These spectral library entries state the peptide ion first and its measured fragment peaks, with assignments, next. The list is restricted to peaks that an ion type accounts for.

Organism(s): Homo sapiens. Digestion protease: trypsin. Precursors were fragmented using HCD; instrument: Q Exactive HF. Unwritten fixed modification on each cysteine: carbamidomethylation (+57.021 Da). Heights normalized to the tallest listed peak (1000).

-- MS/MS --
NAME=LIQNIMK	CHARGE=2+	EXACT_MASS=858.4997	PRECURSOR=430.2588
101.071 (74) [imm Q]
104.053 (92) [imm M]
129.102 (331) [y1-H2O]
130.086 (110) [y1-NH3]
147.113 (221) [y1]
199.181 (1000) [a2]
227.176 (155) [b2]
278.154 (181) [y2]
356.193 (308) [int IQN]
391.240 (77) [y3]
469.281 (53) [b4]
487.234 (65) [int QNIM]
505.281 (137) [y4]
616.316 (373) [y5-NH3]
633.341 (604) [y5]
746.424 (342) [y6]
Confidence: 99%

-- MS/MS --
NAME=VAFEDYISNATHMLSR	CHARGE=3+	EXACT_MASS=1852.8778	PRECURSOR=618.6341
104.053 (255) [imm M]
110.072 (520) [imm H]
120.081 (1000) [imm F]
136.076 (193) [imm Y]
143.118 (256) [a2]
158.092 (88) [y1-NH3]
171.113 (222) [b2]
175.119 (128) [y1]
375.236 (104) [y3]
392.145 (132) [int FED]
768.859 (108) [y13 2+]
815.425 (74) [y7]
929.462 (92) [y8]
1016.500 (398) [y9]
Confidence: 99%

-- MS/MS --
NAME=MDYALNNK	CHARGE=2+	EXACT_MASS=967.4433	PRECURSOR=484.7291
104.053 (1000) [imm M]
129.102 (721) [y1-H2O]
130.087 (206) [y1-NH3]
136.076 (670) [imm Y]
147.113 (388) [y1]
219.080 (215) [a2]
247.075 (325) [b2]
261.156 (138) [y2]
350.134 (113) [int DYA]
358.172 (108) [y3-NH3]
375.198 (271) [y3]
488.283 (280) [y4]
559.323 (331) [y5]
722.385 (382) [y6]
837.410 (387) [y7]
Confidence: 99%